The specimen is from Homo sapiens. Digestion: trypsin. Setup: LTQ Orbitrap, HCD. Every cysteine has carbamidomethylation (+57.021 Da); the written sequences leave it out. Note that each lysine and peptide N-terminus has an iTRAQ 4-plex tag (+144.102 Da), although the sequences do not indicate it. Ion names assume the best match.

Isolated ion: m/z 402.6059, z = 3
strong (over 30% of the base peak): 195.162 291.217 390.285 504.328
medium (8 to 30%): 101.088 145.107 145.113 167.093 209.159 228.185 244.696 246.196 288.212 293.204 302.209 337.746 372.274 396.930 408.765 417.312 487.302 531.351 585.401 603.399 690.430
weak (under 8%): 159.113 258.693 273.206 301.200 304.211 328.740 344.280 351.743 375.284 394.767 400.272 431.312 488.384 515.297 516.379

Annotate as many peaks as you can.
291.217,y1
390.285,y2
504.328,y3
690.430,y5
417.312,b1
209.159,b1(2+)
516.379,b2
258.693,b2(2+)
302.209,b3(2+)
351.743,b4(2+)
408.765,b5(2+)
273.206,y1-H2O
372.274,y2-H2O
487.302,y3-NH3
585.401,b3-H2O
293.204,b3-H2O(2+)
488.384,a2
396.930,precursor-NH3(3+)

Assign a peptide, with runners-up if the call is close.
KVSVNVK, probability 0.99

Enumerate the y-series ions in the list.
y1, y2, y3 and y5.

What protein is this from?
Caveolae-associated protein 1 (CAVIN1, Q6NZI2), residues 116 to 122.